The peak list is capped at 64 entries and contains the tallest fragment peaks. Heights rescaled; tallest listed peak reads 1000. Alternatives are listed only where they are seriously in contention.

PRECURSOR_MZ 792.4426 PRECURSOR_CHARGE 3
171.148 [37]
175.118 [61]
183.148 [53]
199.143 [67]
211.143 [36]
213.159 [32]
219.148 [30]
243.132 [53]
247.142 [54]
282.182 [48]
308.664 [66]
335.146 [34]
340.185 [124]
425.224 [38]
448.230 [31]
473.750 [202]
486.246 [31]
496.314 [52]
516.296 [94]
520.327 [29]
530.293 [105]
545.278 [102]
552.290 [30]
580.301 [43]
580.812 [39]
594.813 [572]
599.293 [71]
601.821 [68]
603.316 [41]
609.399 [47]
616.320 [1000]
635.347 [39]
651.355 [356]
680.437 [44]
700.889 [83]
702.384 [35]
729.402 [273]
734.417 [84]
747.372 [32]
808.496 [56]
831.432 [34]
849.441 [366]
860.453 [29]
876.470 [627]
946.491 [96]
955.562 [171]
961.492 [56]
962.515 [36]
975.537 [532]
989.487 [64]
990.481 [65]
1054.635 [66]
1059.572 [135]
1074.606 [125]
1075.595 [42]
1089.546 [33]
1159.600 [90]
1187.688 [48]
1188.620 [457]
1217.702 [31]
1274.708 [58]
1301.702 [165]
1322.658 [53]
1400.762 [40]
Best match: VVIAHDVDPIELVVFLPALC[Carbamidomethyl]R
Reliability: 0.99
Alternative assignments: -
Calculated mass: 2374.3083 Da
Share of listed intensity explained: 80%
Source protein: Large ribosomal subunit protein eL8 (RPL7A, P62424)
Protein positions: 155-175
Species: Homo sapiens
Neutral mass: 2374.306 Da
Residues the ladder does not order: I3-D6, P17-A18
Ions assigned: 616.320 = y5 | 876.470 = y7 | 594.813 = b11 2+ | 975.537 = y8 | 1188.620 = b11 | 849.441 = b8 | 651.355 = b12 2+ | 729.402 = y6 | 473.750 = b9 2+ | 1301.702 = b12 | 1059.572 = b10 | 1074.606 = y9 | 340.185 = internal PIE | 530.293 = b10 2+ | 946.491 = b9 | 734.417 = b7 | 700.889 = b13 2+ | 599.293 = y5-NH3 | 199.143 = b2 | 308.664 = y5 2+ | 175.118 = y1 | 247.142 = internal VF | 243.132 = internal IE | 183.148 = internal PI-CO | 282.182 = internal LPA | 1187.688 = y10 | 1400.762 = b13 | 635.347 = b6 | 425.224 = b8 2+ | 171.148 = a2 | 211.143 = internal PI | 335.146 = y2 | 831.432 = b8-H2O | 213.159 = internal VI | 448.230 = y3 | 219.148 = internal VF-CO

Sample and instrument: The material is from Homo sapiens. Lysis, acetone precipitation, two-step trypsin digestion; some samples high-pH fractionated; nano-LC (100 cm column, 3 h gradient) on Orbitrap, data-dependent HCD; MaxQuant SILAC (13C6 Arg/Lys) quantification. Experimental condition: strain: HCA2-hTert; material: primary fibroblasts; genotype: wild type; treatment: heavy SILAC labeling (13C6 Arg, 13C6 Lys); time: 4 days of labeling; medium: SILAC MEM with 15% dialyzed FBS; setting: confluent quiescent culture; fraction: 7. Method used for fragmentation: HCD.